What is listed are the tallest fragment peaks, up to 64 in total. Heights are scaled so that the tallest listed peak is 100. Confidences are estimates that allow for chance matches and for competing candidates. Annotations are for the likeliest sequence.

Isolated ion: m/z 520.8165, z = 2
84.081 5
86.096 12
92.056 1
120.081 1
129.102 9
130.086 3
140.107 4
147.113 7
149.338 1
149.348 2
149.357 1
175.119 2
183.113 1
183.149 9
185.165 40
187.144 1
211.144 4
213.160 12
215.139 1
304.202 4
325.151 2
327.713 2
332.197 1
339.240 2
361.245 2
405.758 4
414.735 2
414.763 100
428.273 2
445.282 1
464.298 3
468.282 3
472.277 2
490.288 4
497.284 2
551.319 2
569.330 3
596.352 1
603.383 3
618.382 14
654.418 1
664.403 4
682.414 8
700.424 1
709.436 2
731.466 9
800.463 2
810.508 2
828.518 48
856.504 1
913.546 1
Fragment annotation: 86.10: imm. L/I; 129.10: y1-H2O; 147.11: y1; 84.08: imm. K-NH3; 304.20: a2; 130.09: y1-NH3; 709.44: y6; 497.28: y4; 120.08: imm. F; 445.28: b3; 856.50: y7; 596.35: y5; 332.20: b2
Proposed peptides:
#1 K(prop)FLVHNVK [40%]

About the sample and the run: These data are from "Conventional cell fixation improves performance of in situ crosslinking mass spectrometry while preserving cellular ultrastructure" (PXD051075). Species listed for the study: Escherichia coli and Homo sapiens. Sample details: strain: A549; material: cells; treatment: 4% formaldehyde fixation; dose: 1 mM labeling reagent; time: 30 min labeling; medium: Ham's F-12K with 10% FBS. Protease: trypsin. Fragmentation: HCD; instrument: Orbitrap Eclipse.